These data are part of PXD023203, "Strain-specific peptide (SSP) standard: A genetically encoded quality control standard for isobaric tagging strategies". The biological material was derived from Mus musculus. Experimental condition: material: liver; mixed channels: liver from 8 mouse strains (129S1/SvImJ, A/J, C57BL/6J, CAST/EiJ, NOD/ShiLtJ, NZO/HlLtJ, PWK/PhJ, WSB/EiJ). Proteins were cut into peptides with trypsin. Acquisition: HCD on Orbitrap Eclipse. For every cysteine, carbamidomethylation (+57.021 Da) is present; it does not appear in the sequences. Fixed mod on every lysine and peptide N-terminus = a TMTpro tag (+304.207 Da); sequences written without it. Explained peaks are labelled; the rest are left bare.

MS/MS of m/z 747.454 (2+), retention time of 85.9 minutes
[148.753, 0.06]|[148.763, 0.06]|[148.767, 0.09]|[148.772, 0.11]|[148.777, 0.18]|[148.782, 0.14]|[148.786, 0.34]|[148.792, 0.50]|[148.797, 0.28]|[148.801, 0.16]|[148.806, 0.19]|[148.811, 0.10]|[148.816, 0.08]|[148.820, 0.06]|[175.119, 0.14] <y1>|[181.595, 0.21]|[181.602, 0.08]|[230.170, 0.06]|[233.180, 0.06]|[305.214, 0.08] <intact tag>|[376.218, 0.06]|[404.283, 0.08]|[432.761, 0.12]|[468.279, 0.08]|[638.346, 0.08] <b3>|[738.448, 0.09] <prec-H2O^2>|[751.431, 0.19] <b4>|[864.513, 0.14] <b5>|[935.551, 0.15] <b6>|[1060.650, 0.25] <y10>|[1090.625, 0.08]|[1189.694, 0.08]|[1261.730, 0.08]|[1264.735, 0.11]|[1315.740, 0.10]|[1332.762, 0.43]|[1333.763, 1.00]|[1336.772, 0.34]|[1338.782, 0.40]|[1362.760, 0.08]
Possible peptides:
1) EGFLLALTLGR (0.99)
Chemical formula: C63[13C]7H117N15[15N]2O18; Bond coverage: 6 of 10; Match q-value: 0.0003; Precursor neutral mass: 1492.893 Da